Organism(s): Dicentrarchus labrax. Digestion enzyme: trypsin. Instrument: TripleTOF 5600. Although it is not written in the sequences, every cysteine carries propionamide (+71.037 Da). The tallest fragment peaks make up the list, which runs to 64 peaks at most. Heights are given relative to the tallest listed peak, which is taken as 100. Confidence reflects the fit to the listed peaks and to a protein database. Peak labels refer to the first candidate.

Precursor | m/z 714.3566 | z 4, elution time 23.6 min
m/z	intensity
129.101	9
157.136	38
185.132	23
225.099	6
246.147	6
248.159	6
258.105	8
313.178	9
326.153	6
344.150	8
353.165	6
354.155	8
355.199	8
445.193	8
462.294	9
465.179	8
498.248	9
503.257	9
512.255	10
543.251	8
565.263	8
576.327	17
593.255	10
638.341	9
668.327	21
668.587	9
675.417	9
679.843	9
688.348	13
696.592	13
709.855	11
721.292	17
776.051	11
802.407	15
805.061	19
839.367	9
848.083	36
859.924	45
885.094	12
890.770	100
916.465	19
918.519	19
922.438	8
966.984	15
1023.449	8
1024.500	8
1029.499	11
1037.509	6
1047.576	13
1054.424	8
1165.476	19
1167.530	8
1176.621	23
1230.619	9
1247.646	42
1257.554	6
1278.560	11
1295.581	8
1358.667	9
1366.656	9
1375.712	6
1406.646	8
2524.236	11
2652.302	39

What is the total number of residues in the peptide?
25 residues in total.

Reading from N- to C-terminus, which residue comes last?
Lysine, i.e. K.

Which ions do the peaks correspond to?
| m/z | ion |
|---|---|
| 248.16 | y2 |
| 462.29 | y4 |
| 576.33 | y5 |
| 918.52 | y8 |
| 1047.58 | y9 |
| 1176.62 | y10 |
| 1247.65 | y11 |
| 1375.71 | y12 |
| 688.35 | y12^2+ |
| 802.41 | y14^2+ |
| 859.92 | y15^2+ |
| 916.47 | y16^2+ |
| 966.98 | y17^2+ |
| 776.05 | y20^3+ |
| 805.06 | y21^3+ |
| 848.08 | y22^3+ |
| 890.77 | y23^3+ |
| 668.33 | y23^4+ |
| 696.59 | y24^4+ |
| 185.13 | b2 |
| 922.44 | b8 |
| 512.26 | b9^2+ |
| 129.10 | y1-H2O |
| 1230.62 | y11-NH3 |
| 1358.67 | y12-NH3 |
| 679.84 | y12-NH3^2+ |
| 2524.24 | y22-H2O |
| 2652.30 | y23-H2O |
| 157.14 | a2 |
| 709.86 | p-H2O^4+ |
| 225.10 | int. SH |
| 445.19 | int. TLDD |

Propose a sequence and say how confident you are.
ALQESHQQTLDDLQAEEDKVNTLTK (99%)